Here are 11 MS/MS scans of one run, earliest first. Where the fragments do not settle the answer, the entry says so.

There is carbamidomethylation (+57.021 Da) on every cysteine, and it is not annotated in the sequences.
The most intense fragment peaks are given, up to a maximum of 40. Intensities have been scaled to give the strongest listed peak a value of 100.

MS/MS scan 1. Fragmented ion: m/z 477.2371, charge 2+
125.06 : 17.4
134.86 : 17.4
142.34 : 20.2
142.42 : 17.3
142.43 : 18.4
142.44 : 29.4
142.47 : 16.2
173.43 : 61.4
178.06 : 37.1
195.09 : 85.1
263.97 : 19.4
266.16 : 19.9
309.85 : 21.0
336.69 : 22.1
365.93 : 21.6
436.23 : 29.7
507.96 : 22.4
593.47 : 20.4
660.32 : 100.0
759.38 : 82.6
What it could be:
1. GHVSHGHGR[Label:13C(6)15N(4)] (75%)
Peaks accounted for: b2 at 195.09 | a3 at 266.16 | y4 at 436.23 | y6 at 660.32 | y7 at 759.38

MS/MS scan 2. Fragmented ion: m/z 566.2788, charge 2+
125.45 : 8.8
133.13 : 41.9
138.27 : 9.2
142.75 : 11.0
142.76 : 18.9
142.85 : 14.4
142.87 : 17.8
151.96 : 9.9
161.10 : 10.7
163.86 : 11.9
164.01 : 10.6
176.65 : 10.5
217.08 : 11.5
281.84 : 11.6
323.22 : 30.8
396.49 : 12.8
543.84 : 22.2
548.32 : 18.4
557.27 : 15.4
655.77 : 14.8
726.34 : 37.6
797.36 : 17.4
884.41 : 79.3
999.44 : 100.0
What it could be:
1. K[Label:2H(4)]DSASEEEAR[Label:13C(6)] (90%)
Modified residues: a SILAC label on K1 and a heavy SILAC label on R10; Molecular formula: C37[13C]6H68[2H]4N14O21; Calculated mass: 1130.5449 Da; Intensity explained: 48%; Cleavages seen: 4 of 9
Peaks accounted for: SE internal at 217.08 | parent-H2O²⁺ at 557.27 | y6 at 726.34 | y7 at 797.36 | y8 at 884.41 | y9 at 999.44

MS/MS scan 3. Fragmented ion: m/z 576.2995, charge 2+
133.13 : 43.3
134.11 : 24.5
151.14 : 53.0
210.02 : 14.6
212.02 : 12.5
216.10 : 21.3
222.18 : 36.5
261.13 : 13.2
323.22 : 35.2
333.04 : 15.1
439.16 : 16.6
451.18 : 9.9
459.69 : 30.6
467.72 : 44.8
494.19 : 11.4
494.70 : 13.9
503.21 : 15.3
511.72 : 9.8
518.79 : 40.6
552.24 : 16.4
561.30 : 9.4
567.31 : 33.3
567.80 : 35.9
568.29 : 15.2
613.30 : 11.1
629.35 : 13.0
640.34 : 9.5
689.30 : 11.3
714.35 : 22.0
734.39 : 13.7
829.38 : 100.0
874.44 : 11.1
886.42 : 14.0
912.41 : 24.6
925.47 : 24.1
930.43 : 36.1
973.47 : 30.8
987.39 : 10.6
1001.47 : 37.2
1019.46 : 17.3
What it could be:
1. DR[Label:13C(6)]YATTDTAK[Label:2H(4)] (99%)
Modified residues: a heavy SILAC label on R2 and a SILAC label on K10; Molecular formula: C41[13C]6H72[2H]4N14O19; Calculated mass: 1150.5864 Da; Intensity explained: 59%; Cleavages seen: 8 of 9
Peaks accounted for: y1-H2O at 133.13 | y1-NH3 at 134.11 | y1 at 151.14 | y2 at 222.18 | b2-NH3 at 261.13 | y3 at 323.22 | y9²⁺ at 518.79 | parent-NH3²⁺ at 567.80 | b5 at 613.30 | y6 at 640.34 | b6 at 714.35 | b7 at 829.38 | y8 at 874.44 | b8-H2O at 912.41 | b8 at 930.43 | a9 at 973.47 | b9 at 1001.47

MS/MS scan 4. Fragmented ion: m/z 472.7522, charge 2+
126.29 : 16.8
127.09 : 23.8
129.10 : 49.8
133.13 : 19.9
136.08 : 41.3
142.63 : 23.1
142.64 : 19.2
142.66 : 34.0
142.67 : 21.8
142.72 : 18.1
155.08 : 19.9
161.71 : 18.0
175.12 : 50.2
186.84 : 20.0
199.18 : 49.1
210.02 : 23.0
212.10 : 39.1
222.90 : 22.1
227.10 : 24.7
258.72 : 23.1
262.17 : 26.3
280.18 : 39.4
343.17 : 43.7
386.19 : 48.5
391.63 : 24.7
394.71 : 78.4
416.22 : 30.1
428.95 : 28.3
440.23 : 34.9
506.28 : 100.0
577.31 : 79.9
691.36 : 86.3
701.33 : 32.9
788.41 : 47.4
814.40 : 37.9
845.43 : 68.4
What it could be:
1. VGPNAPEEK[Label:2H(4)] (99%)
Modified residues: a SILAC label on K9; Molecular formula: C40H61[2H]4N11O15; Calculated mass: 943.4913 Da; Intensity explained: 55%; Cleavages seen: 6 of 8
Peaks accounted for: GP-CO internal at 127.09 | a2 at 129.10 | y1-H2O at 133.13 | GP internal at 155.08 | PN internal at 212.10 | PE internal at 227.10 | y2-H2O at 262.17 | y2 at 280.18 | y7-NH3²⁺ at 386.19 | y7²⁺ at 394.71 | y4 at 506.28 | y5 at 577.31 | y6 at 691.36 | y7 at 788.41 | y8 at 845.43

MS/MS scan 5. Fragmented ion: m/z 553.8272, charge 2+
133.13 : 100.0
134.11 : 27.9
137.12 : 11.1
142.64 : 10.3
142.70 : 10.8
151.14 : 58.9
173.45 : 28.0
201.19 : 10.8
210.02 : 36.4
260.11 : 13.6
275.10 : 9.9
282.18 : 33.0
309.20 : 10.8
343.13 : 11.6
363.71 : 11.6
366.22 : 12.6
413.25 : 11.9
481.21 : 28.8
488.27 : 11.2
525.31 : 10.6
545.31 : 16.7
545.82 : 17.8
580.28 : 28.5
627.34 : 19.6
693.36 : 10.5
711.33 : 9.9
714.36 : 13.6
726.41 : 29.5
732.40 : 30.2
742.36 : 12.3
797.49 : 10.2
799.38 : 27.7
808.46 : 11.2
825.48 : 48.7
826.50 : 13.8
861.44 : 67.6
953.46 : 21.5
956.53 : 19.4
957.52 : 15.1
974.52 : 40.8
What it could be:
1. K[Label:2H(4)]IEHDVVMK[Label:2H(4)] (99%)
Modified residues: a SILAC label on K1 and a SILAC label on K9; Molecular formula: C48H75[2H]8N13O14S; Calculated mass: 1105.6405 Da; Intensity explained: 63%; Cleavages seen: 7 of 8
Peaks accounted for: y1-H2O at 133.13 | y1-NH3 at 134.11 | y1 at 151.14 | y2 at 282.18 | b6²⁺ at 363.71 | b7²⁺ at 413.25 | EHDV internal at 481.21 | parent-NH3²⁺ at 545.31 | parent-NH3²⁺+i at 545.82 | b5 at 627.34 | b6 at 726.41 | y6 at 732.40 | a7 at 797.49 | b7-NH3 at 808.46 | b7 at 825.48 | y7 at 861.44 | b8 at 956.53 | y8 at 974.52

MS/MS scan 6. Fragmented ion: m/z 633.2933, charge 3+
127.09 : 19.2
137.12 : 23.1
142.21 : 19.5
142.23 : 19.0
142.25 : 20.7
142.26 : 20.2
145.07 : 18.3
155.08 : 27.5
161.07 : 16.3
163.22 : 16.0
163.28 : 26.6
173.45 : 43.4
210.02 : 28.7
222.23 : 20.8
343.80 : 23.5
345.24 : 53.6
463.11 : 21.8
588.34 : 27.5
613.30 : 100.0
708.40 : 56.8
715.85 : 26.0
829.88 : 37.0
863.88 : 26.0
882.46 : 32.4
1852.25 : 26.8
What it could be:
1. GPSPEGSSSTESSPEHPPK[Label:2H(4)] (90%)
Modified residues: a SILAC label on K19; Molecular formula: C78H116[2H]4N22O33; Calculated mass: 1896.8639 Da; Intensity explained: 25%; Cleavages seen: 4 of 18
Peaks accounted for: a2 at 127.09 | b2 at 155.08 | y3 at 345.24 | y6 at 708.40 | y8 at 882.46

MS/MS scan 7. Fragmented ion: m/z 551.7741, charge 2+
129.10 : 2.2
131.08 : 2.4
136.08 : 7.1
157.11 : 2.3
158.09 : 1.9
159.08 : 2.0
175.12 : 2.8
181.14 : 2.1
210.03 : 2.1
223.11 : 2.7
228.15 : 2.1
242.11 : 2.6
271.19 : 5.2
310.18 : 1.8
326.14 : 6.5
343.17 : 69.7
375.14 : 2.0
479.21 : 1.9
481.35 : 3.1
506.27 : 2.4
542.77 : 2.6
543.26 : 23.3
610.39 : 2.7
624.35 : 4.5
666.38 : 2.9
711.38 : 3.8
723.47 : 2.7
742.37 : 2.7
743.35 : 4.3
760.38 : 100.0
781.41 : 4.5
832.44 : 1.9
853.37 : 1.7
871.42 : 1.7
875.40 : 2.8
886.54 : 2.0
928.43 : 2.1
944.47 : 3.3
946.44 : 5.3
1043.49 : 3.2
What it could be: no peptide assigned

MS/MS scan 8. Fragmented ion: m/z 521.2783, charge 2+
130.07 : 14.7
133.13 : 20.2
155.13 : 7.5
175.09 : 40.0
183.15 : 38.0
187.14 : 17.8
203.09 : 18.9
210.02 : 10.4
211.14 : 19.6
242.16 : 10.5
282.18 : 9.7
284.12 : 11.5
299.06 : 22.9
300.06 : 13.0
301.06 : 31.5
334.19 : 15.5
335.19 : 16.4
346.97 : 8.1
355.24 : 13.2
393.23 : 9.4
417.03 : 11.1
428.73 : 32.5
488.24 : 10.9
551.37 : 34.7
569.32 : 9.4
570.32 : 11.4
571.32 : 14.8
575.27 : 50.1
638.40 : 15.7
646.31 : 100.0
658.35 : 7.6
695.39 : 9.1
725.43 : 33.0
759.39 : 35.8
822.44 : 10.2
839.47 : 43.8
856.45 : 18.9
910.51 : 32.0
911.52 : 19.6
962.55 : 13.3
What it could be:
1. MANSSPVLSK[Label:13C(6)15N(2)] (99%)
Modified residues: a heavy SILAC label on K10; Molecular formula: C37[13C]6H76N10[15N]2O15S; Calculated mass: 1040.5416 Da; Intensity explained: 30%; Cleavages seen: 8 of 9
Peaks accounted for: y1 at 155.13 | a2 at 175.09 | b2 at 203.09 | y2 at 242.16 | y3 at 355.24 | y5 at 551.37 | y6 at 638.40 | y7 at 725.43 | y8-NH3 at 822.44 | y8 at 839.47 | y9 at 910.51

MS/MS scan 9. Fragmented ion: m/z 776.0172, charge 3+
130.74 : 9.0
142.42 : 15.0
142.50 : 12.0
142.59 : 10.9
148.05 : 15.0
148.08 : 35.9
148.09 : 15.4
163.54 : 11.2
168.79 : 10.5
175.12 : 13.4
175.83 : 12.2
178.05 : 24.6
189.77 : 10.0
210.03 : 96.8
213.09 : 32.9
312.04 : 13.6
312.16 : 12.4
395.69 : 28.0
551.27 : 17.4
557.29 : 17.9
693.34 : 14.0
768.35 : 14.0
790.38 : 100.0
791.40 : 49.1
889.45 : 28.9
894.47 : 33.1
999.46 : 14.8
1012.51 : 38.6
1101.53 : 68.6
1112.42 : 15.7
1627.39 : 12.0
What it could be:
1. EDETK[Label:13C(6)15N(2)]PEDCIPDVPGNEHAR[Label:13C(6)15N(4)] (90%)
Modified residues: a heavy SILAC label on K5 and a heavy SILAC label on R20; Molecular formula: C82[13C]12H146N22[15N]6O38S; Calculated mass: 2325.0298 Da; Intensity explained: 35%; Cleavages seen: 5 of 19
Peaks accounted for: PDV internal at 312.16 | y7²⁺ at 395.69 | y10²⁺ at 551.27 | y6 at 693.34 | y7 at 790.38 | y8 at 889.45 | y10 at 1101.53 | b9 at 1112.42

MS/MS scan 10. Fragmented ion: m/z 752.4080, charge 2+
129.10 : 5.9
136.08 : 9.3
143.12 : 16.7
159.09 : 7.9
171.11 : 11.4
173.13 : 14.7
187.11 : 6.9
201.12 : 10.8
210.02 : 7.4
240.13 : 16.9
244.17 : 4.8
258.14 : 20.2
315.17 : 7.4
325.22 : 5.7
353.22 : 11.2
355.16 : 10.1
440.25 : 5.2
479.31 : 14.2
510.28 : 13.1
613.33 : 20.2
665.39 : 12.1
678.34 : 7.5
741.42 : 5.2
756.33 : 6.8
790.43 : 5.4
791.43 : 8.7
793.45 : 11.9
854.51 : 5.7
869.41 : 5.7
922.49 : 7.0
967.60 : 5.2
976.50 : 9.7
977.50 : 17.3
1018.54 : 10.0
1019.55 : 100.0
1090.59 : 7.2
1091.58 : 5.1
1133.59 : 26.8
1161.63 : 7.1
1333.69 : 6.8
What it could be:
1. GISLNPEQWSQLK[Label:2H(4)] (99%)
Modified residues: a SILAC label on K13; Molecular formula: C67H102[2H]4N18O21; Calculated mass: 1502.8031 Da; Intensity explained: 66%; Cleavages seen: 8 of 12
Peaks accounted for: a2 at 143.12 | Imm-W at 159.09 | b2 at 171.11 | IS-CO internal at 173.13 | IS internal at 201.12 | b3-H2O at 240.13 | b3 at 258.14 | SLN internal at 315.17 | b4-H2O at 353.22 | PEQ internal at 355.16 | y4 at 479.31 | y8²⁺ at 510.28 | y5 at 665.39 | PEQWSQ internal at 756.33 | y6 at 793.45 | y7 at 922.49 | y8 at 1019.55 | y9 at 1133.59 | y11 at 1333.69

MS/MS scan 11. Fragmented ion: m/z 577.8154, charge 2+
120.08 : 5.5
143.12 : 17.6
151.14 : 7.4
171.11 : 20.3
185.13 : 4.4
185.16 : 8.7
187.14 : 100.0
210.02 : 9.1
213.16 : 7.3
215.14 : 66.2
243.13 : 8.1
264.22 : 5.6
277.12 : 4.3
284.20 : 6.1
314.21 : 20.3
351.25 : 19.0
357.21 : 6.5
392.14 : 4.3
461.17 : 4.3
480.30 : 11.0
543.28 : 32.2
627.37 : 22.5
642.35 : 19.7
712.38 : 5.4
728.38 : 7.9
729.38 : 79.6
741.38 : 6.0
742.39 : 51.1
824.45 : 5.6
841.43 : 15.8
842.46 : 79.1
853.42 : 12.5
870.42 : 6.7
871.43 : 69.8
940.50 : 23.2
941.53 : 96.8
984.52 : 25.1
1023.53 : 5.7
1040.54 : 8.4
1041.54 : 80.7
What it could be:
1. LGLEDFESLK[Label:2H(4)] (99%)
Modified residues: a SILAC label on K10; Molecular formula: C52H79[2H]4N11O18; Calculated mass: 1153.6169 Da; Intensity explained: 37%; Cleavages seen: 9 of 9
Peaks accounted for: Imm-F at 120.08 | a2 at 143.12 | y1 at 151.14 | b2 at 171.11 | y2 at 264.22 | b3 at 284.20 | y3 at 351.25 | EDF internal at 392.14 | y4 at 480.30 | y5 at 627.37 | y6 at 742.39 | y7-H2O at 853.42 | y7 at 871.43 | y8 at 984.52 | y9-H2O at 1023.53 | y9 at 1041.54

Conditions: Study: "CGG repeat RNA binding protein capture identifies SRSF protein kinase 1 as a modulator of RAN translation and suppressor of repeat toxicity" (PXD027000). The sample comes from Homo sapiens. The study captures proteins bound to CGG repeat RNA inside cells to find regulators of repeat-associated non-AUG (RAN) translation in FXTAS. HEK293T cells were SILAC-labelled, with light cells expressing a PP7-tagged AUG-nLuc control RNA, medium cells a CGG100 repeat RNA and heavy cells a GGGGCC70 repeat RNA. Tagged RNAs were pulled down via FLAG-tagged PP7 coat protein under basal conditions or after thapsigargin-induced stress, in two independent experiments. Triplex SILAC HEK293T, PP7-tagged RNA baits captured with PCP-3xFLAG on M2 FLAG beads; on-bead DTT reduction and trypsin digestion; 50 cm PepMap C18 nano-LC, 180 min gradient; Orbitrap Fusion. Sample conditions: strain: HEK293T; material: cells; extract: FLAG pull-down of PP7-tagged RNA. Digest: trypsin. Note that the data were acquired on Orbitrap Fusion with HCD fragmentation.